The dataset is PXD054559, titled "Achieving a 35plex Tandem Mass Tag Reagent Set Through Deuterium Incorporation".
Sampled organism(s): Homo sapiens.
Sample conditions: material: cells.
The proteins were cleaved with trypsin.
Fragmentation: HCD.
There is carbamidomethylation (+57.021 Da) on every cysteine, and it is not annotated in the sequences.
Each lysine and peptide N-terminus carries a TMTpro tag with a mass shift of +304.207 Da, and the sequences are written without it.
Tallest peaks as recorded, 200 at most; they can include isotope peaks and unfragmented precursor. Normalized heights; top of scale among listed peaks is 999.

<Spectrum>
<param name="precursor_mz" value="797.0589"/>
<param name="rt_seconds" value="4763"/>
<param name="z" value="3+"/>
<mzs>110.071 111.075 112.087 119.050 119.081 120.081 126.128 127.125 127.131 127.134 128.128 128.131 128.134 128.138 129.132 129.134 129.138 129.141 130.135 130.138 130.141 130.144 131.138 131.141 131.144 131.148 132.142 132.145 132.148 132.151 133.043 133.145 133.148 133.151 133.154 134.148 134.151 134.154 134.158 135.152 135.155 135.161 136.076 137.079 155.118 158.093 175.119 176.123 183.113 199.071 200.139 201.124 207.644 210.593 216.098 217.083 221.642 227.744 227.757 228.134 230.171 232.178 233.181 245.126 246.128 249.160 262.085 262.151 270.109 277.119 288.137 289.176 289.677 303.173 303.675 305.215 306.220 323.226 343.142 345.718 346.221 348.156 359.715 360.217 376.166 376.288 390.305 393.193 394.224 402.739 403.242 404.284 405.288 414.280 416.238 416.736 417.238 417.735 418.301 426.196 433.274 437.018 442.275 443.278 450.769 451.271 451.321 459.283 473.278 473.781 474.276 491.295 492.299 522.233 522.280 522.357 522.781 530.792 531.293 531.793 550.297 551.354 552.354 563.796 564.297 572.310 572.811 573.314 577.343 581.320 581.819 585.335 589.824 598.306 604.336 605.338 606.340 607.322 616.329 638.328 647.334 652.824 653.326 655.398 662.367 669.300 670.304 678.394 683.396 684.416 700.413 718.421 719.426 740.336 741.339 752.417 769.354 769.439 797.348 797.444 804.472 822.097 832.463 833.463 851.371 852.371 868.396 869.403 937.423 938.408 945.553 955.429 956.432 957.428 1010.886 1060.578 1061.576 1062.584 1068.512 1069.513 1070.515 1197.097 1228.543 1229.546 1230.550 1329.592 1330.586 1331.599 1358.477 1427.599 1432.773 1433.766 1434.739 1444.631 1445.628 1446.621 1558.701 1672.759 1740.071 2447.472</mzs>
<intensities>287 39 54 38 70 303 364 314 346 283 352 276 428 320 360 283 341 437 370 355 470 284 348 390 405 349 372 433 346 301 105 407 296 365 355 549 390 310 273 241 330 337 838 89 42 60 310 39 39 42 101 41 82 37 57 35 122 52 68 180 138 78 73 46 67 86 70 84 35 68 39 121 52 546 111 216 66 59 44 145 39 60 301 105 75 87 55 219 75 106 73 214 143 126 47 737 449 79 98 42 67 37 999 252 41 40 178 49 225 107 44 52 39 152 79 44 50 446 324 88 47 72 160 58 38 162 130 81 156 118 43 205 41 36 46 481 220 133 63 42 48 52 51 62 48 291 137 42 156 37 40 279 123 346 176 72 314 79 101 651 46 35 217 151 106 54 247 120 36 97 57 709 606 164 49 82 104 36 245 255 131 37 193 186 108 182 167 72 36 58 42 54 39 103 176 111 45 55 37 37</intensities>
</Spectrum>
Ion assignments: 110.071 [H immonium], 111.075 [H immonium M+1], 112.087 [R-NH3 immonium], 120.081 [F immonium], 126.128 [reporter], 127.125 [reporter], 127.131 [reporter], 127.134 [reporter], 128.128 [reporter], 128.131 [reporter], 128.134 [reporter], 128.138 [reporter], 129.132 [reporter], 129.134 [reporter], 129.138 [reporter], 129.141 [reporter], 130.135 [reporter], 130.138 [reporter], 130.141 [reporter], 130.144 [reporter], 131.138 [reporter], 131.141 [reporter], 131.144 [reporter], 131.148 [reporter], 132.142 [reporter], 132.145 [reporter], 132.148 [reporter], 132.151 [reporter], 133.043 [C(cam) immonium], 133.145 [reporter], 133.148 [reporter], 133.151 [reporter], 133.154 [reporter], 134.148 [reporter], 134.151 [reporter], 134.154 [reporter], 134.158 [reporter], 135.152 [reporter], 135.155 [reporter], 135.161 [reporter], 136.076 [Y immonium], 137.079 [Y immonium M+1], 158.093 [y(1)-NH3], 175.119 [y(1)], 176.123 [y(1) M+1], 183.113 [internal-LS-H2O], 199.071 [internal-DT-H2O], 200.139 [internal-LN-CO], 201.124 [internal-LS], 216.098 [internal-SQ], 217.083 [internal-DT], 221.642 [b(1)^2], 228.134 [internal-LN], 245.126 [y(2)-NH3], 262.085 [internal-TC], 262.151 [y(2)], 277.119 [internal-FE], 303.173 [b(2)^2], 303.675 [b(2)^2 M+1], 305.215 [intact tag], 306.220 [intact tag M+1], 348.156 [internal-AFE], 359.715 [b(3)^2], 360.217 [b(3)^2 M+1], 376.166 [y(3)-NH3], 393.193 [y(3)], 414.280 [a(1)], 416.736 [b(4)^2], 417.238 [b(4)^2 M+1], 426.196 [y(7)-NH3^2], 442.275 [b(1)], 443.278 [b(1) M+1], 473.278 [b(5)^2], 473.781 [b(5)^2 M+1], 522.233 [y(4)], 522.280 [b(6)-NH3^2], 522.781 [b(6)-NH3^2 M+1], 530.792 [b(6)^2], 531.293 [b(6)^2 M+1], 531.793 [b(6)^2 M+2], 572.310 [b(7)-H2O^2], 572.811 [b(7)-H2O^2 M+1], 573.314 [b(7)-H2O^2 M+2], 577.343 [a(2)], 581.320 [b(7)^2], 581.819 [b(7)^2 M+1], 605.338 [b(2)], 606.340 [b(2) M+1], 652.824 [b(8)-NH3^2], 653.326 [b(8)-NH3^2 M+1], 669.300 [y(5)], 670.304 [y(5) M+1], 700.413 [b(3)-H2O], 718.421 [b(3)], 719.426 [b(3) M+1], 740.336 [y(6)], 741.339 [y(6) M+1], 804.472 [a(4)], 832.463 [b(4)], 833.463 [b(4) M+1], 851.371 [y(7)-NH3], 852.371 [y(7)-NH3 M+1], 868.396 [y(7)], 869.403 [y(7) M+1], 937.423 [y(8)-H2O], 938.408 [y(8)-NH3], 945.553 [b(5)], 955.429 [y(8)], 956.432 [y(8) M+1], 957.428 [y(8) M+2], 1060.578 [b(6)], 1061.576 [b(6) M+1], 1062.584 [b(6) M+2], 1068.512 [y(9)], 1069.513 [y(9) M+1], 1070.515 [y(9) M+2], 1228.543 [y(10)], 1229.546 [y(10) M+1], 1230.550 [y(10) M+2], 1329.592 [y(11)], 1330.586 [y(11) M+1], 1331.599 [y(11) M+2], 1427.599 [y(12)-NH3], 1434.739 [b(9)], 1444.631 [y(12)], 1445.628 [y(12) M+1], 1446.621 [y(12) M+2]
First choice: HYLNLDTCLSQAFEMSR
Match confidence: 99%
Elemental formula: C97[13C]7H162N26[15N]2O32S2
Precursor mass error: +0.9 ppm
Intensity explained: 83%
Cleavages seen: 16 of 16
Protein's organism: Homo sapiens
Order not shown by the fragments: none